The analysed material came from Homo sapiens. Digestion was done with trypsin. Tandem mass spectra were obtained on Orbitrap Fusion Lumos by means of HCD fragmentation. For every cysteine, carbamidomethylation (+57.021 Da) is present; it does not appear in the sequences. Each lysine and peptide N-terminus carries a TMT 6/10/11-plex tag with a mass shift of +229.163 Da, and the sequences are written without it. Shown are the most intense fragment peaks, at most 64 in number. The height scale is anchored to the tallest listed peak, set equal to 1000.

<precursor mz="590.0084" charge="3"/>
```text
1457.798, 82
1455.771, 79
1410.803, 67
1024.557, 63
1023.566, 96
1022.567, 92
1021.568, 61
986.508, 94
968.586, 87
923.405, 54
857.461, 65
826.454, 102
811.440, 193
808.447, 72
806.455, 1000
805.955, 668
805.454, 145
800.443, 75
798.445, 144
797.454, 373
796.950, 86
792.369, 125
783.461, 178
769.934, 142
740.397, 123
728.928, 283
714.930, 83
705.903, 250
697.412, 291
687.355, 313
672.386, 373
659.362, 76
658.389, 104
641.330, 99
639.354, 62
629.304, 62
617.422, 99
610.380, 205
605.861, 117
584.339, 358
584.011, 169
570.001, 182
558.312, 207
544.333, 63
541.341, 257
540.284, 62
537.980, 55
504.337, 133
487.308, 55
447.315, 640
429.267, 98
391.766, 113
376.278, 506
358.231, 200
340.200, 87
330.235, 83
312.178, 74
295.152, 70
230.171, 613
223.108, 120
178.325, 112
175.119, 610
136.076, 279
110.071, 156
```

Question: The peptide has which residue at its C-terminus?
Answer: Arginine, written R.

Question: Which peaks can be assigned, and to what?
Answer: 110.071 = imm. H | 175.119 = y1+ | 230.171 = intact tag | 295.152 = y2-NH3+ | 312.178 = y2+ | 330.235 = a1+ | 358.231 = b1+ | 391.766 = y4++ | 429.267 = b2+ | 541.341 = y7++ | 544.333 = internal-GEK | 558.312 = b3+ | 584.011 = parent-H2O+++ | 584.339 = parent-NH3+++ | 605.861 = y8++ | 659.362 = a4+ | 672.386 = b8++ | 687.355 = b4+ | 705.903 = y10++ | 728.928 = b9++ | 797.454 = b10++ | 800.443 = b5+ | 857.461 = b6+ | 968.586 = y6+ | 986.508 = b7+ | 1410.803 = y10+

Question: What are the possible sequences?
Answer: QAEEIGEKLHR (prob. 99%)

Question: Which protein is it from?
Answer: Plectin (PLEC, Q15149), residues 2546 to 2556.